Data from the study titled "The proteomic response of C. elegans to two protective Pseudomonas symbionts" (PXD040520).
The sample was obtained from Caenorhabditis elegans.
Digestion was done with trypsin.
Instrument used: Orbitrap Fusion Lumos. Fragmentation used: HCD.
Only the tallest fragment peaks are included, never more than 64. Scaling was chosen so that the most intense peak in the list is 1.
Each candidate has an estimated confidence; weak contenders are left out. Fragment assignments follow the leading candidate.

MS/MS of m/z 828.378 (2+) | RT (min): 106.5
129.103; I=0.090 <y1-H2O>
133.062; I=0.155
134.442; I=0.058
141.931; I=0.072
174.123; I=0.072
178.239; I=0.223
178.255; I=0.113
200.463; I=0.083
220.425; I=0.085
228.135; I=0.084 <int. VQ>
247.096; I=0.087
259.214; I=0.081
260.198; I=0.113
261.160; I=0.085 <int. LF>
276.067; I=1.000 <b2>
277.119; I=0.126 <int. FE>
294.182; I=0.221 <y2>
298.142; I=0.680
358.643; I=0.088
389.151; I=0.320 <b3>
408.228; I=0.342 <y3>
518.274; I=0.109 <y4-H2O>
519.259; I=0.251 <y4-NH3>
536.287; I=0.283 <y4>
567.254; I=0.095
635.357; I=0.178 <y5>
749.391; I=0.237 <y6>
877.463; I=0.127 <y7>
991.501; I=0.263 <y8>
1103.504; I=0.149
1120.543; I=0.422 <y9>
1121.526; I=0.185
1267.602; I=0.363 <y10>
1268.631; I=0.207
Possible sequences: {"DC(cam)LFENQNVQNFK": "99%"}
Modifications: carbamidomethylation on C2; Intensity explained: 64%; Cleavages seen: 10 of 12; Source protein: Fatty acid synthase (fasn-1, P91871); Protein positions: 2069-2081; Organism: Caenorhabditis elegans